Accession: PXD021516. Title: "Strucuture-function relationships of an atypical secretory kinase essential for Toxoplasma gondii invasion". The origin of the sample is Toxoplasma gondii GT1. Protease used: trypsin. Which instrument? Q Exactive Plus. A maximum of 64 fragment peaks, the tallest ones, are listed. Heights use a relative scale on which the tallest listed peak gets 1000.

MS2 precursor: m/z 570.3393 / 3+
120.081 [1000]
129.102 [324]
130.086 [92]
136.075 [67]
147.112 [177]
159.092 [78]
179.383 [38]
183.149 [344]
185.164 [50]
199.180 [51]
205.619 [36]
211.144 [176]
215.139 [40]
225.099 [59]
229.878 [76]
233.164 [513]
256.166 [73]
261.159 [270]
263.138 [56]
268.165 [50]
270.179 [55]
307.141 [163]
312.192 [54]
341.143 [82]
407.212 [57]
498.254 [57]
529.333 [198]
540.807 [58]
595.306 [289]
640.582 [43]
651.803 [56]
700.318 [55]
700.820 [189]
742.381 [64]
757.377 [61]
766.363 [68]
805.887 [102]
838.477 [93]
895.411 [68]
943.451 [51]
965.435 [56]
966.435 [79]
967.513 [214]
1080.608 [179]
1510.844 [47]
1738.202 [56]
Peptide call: FLVGVILETAHPLTAK [strong, 90%]
Elemental formula: C81H133N19O21
Precursor error: +2.2 ppm
Share of listed intensity explained: 64%
Protein match: HEAT repeat-containing protein (TGGT1_231600, A0A125YHR1)
Position in protein: 1105-1120
Species: Toxoplasma gondii
Observed mass: 1707.996 Da
Residues whose order the peaks leave open: F1-L2, V3-I6, T9-H11, P12-A15
Marked peaks: 120.081 = immonium F | 129.102 = y_1-H2O | 130.086 = y_1-NH3 | 147.112 = y_1 | 183.149 = internal PL-CO | 211.144 = internal PL | 215.139 = internal LT | 233.164 = a_2 | 256.166 = y_5-H2O^2+ | 261.159 = b_2 | 270.179 = internal LVG | 312.192 = internal PLT | 529.333 = y_5 | 540.807 = y_10^2+ | 838.477 = y_8 | 967.513 = y_9 | 1080.608 = y_10